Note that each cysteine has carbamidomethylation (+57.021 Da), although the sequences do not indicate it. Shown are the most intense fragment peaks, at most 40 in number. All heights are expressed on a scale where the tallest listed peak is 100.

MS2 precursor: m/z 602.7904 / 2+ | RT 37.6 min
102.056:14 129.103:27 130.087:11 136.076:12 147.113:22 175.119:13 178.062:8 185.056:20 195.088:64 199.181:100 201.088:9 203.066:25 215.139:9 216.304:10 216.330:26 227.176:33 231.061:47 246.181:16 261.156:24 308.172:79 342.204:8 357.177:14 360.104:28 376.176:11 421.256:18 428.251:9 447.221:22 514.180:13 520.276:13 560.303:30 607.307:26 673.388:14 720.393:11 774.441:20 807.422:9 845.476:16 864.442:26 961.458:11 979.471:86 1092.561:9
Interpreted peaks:
102.056  imm. E
129.103  y1-H2O
130.087  y1-NH3
147.113  y1
203.066  a2
231.061  b2
261.156  y2
360.104  b3
447.221  y4
514.180  b5-H2O
560.303  y5
673.388  y6
774.441  y7
845.476  y8
Call: DDEATILADNK - 99%
Molecular formula: C49H81N13O22
Theoretical neutral mass: 1203.5619 Da
Precursor error: +3.6 ppm
Share of listed intensity explained: 32%
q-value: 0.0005
Protein: Immunoglobulin J chain (Jchain, P01592)
Taxon: Mus musculus
Measured neutral mass: 1203.566 Da
Peptide ends: one end was not made by the enzyme

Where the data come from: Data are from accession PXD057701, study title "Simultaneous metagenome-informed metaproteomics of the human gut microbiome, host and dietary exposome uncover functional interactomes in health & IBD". Species in the dataset: Homo sapiens and Mus musculus. Proteolytic enzyme: trypsin. Fragmentation: HCD.